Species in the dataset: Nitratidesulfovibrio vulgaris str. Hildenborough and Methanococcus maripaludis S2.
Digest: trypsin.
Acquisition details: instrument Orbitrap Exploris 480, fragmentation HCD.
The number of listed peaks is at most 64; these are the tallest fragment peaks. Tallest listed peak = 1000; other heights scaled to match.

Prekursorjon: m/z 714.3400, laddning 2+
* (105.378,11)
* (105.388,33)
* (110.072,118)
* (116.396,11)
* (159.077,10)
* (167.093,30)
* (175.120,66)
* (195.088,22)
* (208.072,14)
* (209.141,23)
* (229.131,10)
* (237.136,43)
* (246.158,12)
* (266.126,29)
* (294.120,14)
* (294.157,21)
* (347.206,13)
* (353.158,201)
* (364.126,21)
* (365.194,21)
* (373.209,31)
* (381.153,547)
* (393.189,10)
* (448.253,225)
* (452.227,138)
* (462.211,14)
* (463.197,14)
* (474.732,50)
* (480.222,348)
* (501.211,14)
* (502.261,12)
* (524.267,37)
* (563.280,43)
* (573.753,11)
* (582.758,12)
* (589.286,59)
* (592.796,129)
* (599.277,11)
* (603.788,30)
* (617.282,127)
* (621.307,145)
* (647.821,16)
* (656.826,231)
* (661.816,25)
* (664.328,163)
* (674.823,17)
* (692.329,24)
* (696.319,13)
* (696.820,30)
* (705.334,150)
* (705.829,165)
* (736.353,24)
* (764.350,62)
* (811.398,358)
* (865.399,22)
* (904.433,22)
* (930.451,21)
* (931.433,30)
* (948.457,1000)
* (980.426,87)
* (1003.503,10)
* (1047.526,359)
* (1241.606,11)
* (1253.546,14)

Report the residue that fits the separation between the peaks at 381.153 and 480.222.
The gap is 99.069, which matches valine (V), residue mass 99.068.

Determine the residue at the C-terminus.
R (arginine).

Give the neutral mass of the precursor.
Mass (neutral) 1426.665 Da, computed as (m/z − 1.00728) × 2.

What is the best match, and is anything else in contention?
DAGHVHFTDTTAR
Estimated confidence: near certain

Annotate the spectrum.
175.120 y1+ +R
246.158 y2+ +A
347.206 y3+ +T
448.253 y4+ +T
563.280 y5+ +D
664.328 y6+ +T
811.398 y7+ +F
948.457 y8+ +H
474.732 y8++
1047.526 y9+ +V
524.267 y9++
592.796 y10++ +H
1241.606 y11+ +G
621.307 y11++
656.826 y12++ +A
381.153 b4+
480.222 b5+ +V
617.282 b6+ +H
764.350 b7+ +F
865.399 b8+ +T
980.426 b9+ +D
229.131 y2-NH3+
930.451 y8-H2O+
931.433 y8-NH3+
647.821 y12-H2O++
462.211 b5-H2O+
599.277 b6-H2O+
582.758 b11-H2O++
159.077 a2+
353.158 a4+
452.227 a5+
589.286 a6+
736.353 a7+
705.334 p-H2O++
705.829 p-NH3++
167.093 int GH-CO
195.088 int GH
209.141 int HV-CO
237.136 int HV
266.126 int AGH
294.157 int GHV
365.194 int AGHV
501.211 int HFTD
110.072 immonium H